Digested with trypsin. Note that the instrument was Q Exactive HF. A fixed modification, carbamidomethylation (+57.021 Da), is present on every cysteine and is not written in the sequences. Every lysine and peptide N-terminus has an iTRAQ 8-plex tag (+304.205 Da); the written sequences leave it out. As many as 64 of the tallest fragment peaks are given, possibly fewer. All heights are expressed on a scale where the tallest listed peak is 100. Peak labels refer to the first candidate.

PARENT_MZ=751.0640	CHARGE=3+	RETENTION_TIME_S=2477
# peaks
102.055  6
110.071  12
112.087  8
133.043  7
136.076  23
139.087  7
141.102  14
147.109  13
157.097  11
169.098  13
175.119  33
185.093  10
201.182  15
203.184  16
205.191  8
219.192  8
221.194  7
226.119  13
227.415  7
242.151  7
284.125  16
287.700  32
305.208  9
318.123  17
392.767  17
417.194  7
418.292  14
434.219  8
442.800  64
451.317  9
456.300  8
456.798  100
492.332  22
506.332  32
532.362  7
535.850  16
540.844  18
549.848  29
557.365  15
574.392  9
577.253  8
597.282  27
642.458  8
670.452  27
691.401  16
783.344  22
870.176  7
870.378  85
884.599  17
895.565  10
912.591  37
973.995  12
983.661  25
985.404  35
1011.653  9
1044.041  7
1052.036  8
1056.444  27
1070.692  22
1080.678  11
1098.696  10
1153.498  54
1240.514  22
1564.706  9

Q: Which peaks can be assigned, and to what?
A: 175.119 [y1 +R], 434.219 [y3 +VC], 597.282 [y4 +Y], 783.344 [y6 +GE], 870.378 [y7 +S], 985.404 [y8 +D], 1056.444 [y9 +A], 1153.498 [y10 +P], 577.253 [y10^2], 1240.514 [y11 +S], 1564.706 [y14 +PQV], 418.292 [b1 +L], 574.392 [b2 +R], 287.700 [b2^2], 392.767 [b4^2 +LP], 912.591 [b5 +Q], 456.798 [b5^2], 1011.653 [b6 +V], 506.332 [b6^2], 1098.696 [b7 +S], 549.848 [b7^2], 691.401 [b10^2 +PAD], 318.123 [y2-17], 417.194 [y3-17], 557.365 [b2-17], 670.452 [b3-17], 895.565 [b5-17], 1080.678 [b7-18], 540.844 [b7-18^2], 884.599 [a5], 983.661 [a6], 1070.692 [a7], 141.102 [PA-28 internal], 157.097 [SP-28 internal], 169.098 [PA internal], 185.093 [SP internal], 226.119 [PQ internal], 284.125 [PAD internal], 102.055 [Imm-E], 112.087 [Imm-R-17], 133.043 [Imm-C(cam)], 136.076 [Imm-Y]

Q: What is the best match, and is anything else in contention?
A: LRLPQVSPADSGEYVCR
Confidence: very high, 99%
Close rivals: none

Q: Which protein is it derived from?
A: Basement membrane-specific heparan sulfate proteoglycan core protein (A0A8C2SDJ3), residues 2102 to 2118 (shared; other genes: 1).

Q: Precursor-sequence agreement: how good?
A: Theory gives m/z 751.0651; the error is then -1.4 ppm.

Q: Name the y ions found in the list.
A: y1, y3, y4, y6, y7, y8, y9, y10, y11 and y14.

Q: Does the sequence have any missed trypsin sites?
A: The peptide has 1, after R2.